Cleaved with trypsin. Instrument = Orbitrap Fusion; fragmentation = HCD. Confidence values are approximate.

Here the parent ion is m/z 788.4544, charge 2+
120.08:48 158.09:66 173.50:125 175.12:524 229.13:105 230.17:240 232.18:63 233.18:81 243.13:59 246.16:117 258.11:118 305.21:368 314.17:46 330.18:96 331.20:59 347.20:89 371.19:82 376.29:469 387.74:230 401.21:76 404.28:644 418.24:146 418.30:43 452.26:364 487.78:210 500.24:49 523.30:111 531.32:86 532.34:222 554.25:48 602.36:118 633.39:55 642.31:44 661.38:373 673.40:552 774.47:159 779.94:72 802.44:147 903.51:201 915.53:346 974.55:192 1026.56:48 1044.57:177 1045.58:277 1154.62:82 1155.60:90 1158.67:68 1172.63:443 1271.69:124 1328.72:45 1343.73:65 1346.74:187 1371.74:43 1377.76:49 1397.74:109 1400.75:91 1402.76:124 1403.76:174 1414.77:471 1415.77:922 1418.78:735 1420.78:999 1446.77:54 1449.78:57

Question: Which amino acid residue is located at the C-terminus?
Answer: Arginine, written R.

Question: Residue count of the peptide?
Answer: A total of 12 residues.

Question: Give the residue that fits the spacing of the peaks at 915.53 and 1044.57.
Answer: The separation is 129.04, consistent with glutamate (E) at residue mass 129.04.

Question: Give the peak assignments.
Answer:
ion	m/z
y1 +R	175.12
y2 +A	246.16
y3 +T	347.20
y4 +A	418.24
y5 +L	531.32
y6 +A	602.36
y7 +A	673.40
y8 +E	802.44
y9 +L	915.53
y10 +E	1044.57
y11 +Q	1172.63
b1 +(tmtpro)-V	404.28
b2 +Q	532.34
b3 +E	661.38
b4 +L	774.47
b5 +E	903.51
b6 +A	974.55
b7 +A	1045.58
b8 +L	1158.67
y1-17	158.09
y2-17	229.13
y3-17	330.18
y4-17	401.21
y10-18	1026.56
y11-18	1154.62
y11-17	1155.60
a1	376.29
a3	633.39
parent-17^2+	779.94
int EL	243.13
int QE	258.11
int LEA	314.17
int QEL	371.19
int QELE	500.24
intact tag	305.21

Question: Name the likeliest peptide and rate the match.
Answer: (tmtpro)-VQELEAALATAR
Confidence in the match: 99%
Other candidates: none

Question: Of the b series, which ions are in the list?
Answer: b1, b2, b3, b4, b5, b6, b7 and b8.

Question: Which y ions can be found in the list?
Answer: y1, y2, y3, y4, y5, y6, y7, y8, y9, y10 and y11.

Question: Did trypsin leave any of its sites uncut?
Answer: None present.